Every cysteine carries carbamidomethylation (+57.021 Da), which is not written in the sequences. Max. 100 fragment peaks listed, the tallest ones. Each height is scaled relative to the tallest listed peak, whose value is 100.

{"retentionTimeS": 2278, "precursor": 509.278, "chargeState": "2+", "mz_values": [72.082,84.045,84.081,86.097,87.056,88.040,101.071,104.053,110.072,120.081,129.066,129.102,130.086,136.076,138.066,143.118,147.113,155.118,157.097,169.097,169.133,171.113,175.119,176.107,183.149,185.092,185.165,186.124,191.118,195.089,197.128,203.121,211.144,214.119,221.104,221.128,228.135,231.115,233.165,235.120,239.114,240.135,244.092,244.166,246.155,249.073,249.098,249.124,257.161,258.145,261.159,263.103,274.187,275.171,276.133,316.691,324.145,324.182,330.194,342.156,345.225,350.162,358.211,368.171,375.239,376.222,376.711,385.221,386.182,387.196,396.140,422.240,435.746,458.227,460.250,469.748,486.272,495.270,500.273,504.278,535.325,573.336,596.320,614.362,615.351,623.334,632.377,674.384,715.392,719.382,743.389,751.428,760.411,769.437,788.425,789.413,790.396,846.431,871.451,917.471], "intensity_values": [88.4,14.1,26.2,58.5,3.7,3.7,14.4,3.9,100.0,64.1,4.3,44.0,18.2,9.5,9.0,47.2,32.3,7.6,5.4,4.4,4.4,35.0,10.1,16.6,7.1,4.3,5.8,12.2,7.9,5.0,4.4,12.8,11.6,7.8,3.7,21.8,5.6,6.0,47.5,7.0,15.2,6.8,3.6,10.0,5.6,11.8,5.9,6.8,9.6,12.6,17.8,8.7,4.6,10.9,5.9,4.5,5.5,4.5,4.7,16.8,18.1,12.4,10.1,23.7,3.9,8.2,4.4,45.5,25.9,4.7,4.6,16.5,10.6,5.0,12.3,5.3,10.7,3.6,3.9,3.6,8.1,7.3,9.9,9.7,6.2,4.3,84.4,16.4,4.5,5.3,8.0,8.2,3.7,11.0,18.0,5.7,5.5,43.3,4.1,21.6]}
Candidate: FTHPLFQK (firm, 99%)
Calculated monoisotopic mass: 1016.5444 Da
Bonds covered: 7 of 7
Peak assignments: 84.045: Q-NH3 immonium; 84.081: K-NH3 immonium; 86.097: L/I immonium; 101.071: Q immonium; 110.072: H immonium; 120.081: F immonium; 129.102: y1-H2O; 130.086: y1-NH3; 147.113: y1; 183.149: internal PL-CO; 211.144: internal PL; 221.104: internal TH-H2O; 221.128: a2; 231.115: b2-H2O; 233.165: internal LF-CO; 235.120: internal HP; 239.114: internal TH; 249.124: b2; 257.161: y2-H2O; 258.145: y2-NH3; 261.159: internal LF; 275.171: y2; 276.133: internal FQ; 316.691: y5++; 358.211: internal PLF; 368.171: b3-H2O; 376.711: y6-NH3++; 385.221: y6++; 386.182: b3; 422.240: y3; 435.746: y7++; 486.272: internal PLFQ; 495.270: internal HPLF; 500.273: parent-H2O++; 535.325: y4; 596.320: b5; 615.351: y5-NH3; 632.377: y5; 715.392: a6; 743.389: b6; 769.437: y6; 871.451: b7

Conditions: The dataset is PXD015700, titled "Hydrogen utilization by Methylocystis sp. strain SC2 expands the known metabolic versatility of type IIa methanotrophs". The sample was taken from Methylocystis hydrogenophila. Sample conditions: strain: SC2; material: cells. Enzyme: trypsin. Recorded on Q Exactive.